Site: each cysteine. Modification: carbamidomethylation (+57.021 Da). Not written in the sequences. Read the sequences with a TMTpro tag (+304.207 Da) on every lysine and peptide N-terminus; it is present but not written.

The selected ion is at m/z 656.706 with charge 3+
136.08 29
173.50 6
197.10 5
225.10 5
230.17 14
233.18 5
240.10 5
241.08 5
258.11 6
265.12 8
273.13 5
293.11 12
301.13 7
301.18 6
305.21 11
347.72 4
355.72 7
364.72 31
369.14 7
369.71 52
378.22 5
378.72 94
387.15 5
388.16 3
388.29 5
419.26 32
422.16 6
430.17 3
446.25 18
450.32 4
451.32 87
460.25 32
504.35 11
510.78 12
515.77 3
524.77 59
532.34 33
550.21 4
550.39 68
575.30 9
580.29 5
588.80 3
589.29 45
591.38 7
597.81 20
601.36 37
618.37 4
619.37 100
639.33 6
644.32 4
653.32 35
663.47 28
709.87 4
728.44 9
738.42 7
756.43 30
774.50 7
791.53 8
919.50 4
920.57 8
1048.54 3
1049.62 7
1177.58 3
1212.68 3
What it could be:
1) NISHYEEQLVK - 0.99
Formula: C76[13C]14H144N18[15N]4O26
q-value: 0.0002
Observed mass: 1967.096 Da
Fragment matches:
- 451.32: y1
- 550.39: y2
- 663.47: y3
- 791.53: y4
- 920.57: y5
- 1049.62: y6
- 1212.68: y7
- 419.26: b1
- 532.34: b2
- 619.37: b3
- 756.43: b4
- 378.72: b4 2+
- 919.50: b5
- 460.25: b5 2+
- 1048.54: b6
- 524.77: b6 2+
- 1177.58: b7
- 589.29: b7 2+
- 653.32: b8 2+
- 709.87: b9 2+
- 774.50: y4-NH3
- 601.36: b3-H2O
- 738.42: b4-H2O
- 369.71: b4-H2O 2+
- 515.77: b6-H2O 2+
- 580.29: b7-H2O 2+
- 644.32: b8-H2O 2+
- 504.35: a2
- 591.38: a3
- 728.44: a4
- 197.10: internal SH-CO
- 225.10: internal SH
- 240.10: internal EQ-H2O
- 258.11: internal EQ
- 265.12: internal YE-CO
- 273.13: internal HY-CO
- 293.11: internal YE
- 301.13: internal HY
- 369.14: internal EEQ-H2O
- 387.15: internal EEQ
- 388.16: internal SHY
- 422.16: internal YEE
- 430.17: internal HYE
- 550.21: internal YEEQ
- 136.08: imm Y
- 305.21: tag ion

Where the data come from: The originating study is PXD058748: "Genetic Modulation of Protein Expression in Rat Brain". The analysed material came from Rattus norvegicus. Sample conditions: material: whole brain. Digest: trypsin. The peptide ions were fragmented by HCD; the mass spectrometer was Orbitrap Fusion.